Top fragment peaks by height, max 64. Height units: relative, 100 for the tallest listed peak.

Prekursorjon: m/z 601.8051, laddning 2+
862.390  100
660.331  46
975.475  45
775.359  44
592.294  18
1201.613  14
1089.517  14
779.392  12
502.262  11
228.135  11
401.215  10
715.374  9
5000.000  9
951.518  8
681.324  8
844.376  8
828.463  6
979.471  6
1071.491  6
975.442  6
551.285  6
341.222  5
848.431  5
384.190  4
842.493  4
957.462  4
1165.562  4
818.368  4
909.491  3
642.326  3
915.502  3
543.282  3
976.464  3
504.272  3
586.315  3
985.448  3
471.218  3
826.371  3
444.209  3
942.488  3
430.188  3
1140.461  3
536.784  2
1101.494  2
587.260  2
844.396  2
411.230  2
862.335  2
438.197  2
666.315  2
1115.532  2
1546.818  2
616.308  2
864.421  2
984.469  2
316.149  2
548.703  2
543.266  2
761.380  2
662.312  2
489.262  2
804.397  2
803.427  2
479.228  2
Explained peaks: y3 +PER 401.215; y4 +T 502.262; y6 +GT 660.331; y7 +D 775.359; y8 +S 862.390; y9 +I 975.475; y10 +N 1089.517; b2 +IN 228.135; b3 +I 341.222; b5 +SD 543.282; y3-17 384.190; y6-18 642.326; y8-18 844.376; y9-18 957.462; internal ISD 316.149
Match: INISDGTTPER
P(correct): 99%
Chemical formula: C49H83N15O20 | Calculated monoisotopic mass: 1201.5939 Da | Explained intensity: 60% | Observed mass: 1201.596 Da

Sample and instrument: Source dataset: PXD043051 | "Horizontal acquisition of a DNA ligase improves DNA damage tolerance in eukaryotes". Sample from Adineta vaga. Sample details: material: whole animal soluble protein extract. Digestion enzyme: trypsin. Which instrument? timsTOF Pro.